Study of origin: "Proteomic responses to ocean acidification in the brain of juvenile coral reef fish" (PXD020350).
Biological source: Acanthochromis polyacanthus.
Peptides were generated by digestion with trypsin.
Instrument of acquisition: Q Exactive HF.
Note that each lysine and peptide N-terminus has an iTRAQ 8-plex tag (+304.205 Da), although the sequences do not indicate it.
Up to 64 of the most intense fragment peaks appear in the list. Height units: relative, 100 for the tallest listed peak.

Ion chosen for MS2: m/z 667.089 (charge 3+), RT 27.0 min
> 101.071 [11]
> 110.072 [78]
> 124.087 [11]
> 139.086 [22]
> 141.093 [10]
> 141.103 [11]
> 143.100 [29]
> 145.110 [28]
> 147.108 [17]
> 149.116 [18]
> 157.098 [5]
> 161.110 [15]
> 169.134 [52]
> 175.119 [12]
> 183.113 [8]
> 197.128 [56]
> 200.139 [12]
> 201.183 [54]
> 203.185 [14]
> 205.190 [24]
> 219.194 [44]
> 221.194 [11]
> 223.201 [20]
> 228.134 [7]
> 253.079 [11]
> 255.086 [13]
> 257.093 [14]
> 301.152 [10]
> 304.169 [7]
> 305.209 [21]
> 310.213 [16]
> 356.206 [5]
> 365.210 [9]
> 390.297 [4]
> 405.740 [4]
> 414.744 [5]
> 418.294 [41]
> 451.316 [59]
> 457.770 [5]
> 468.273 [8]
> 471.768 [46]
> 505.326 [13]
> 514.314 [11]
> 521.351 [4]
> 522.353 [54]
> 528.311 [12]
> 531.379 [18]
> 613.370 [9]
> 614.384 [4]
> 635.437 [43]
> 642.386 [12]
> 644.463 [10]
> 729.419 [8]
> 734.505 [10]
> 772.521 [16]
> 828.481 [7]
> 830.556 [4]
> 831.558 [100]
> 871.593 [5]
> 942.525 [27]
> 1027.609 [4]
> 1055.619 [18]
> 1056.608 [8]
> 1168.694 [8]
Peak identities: y1 451.316, y2 522.353, y3 635.437, y4 734.505, y5 831.558, b1 418.294, b2 505.326, b3 642.386, b4 729.419, b4^2+ 365.210, b5 828.481, b5^2+ 414.744, b6 942.525, b6^2+ 471.768, b7 1055.619, b7^2+ 528.311, b8 1168.694, b4-H2O^2+ 356.206, b5-H2O^2+ 405.740, a1 390.297, a3 614.384, a7 1027.609, PV-CO internal 169.134, PV internal 197.128, NI-CO internal 200.139, NI internal 228.134, IPV internal 310.213, imm(H) 110.072, cleaved tag 305.209
Potential peptides:
1) LSHSVNIIPVIAK (almost certain)
PTMs: only the fixed ones; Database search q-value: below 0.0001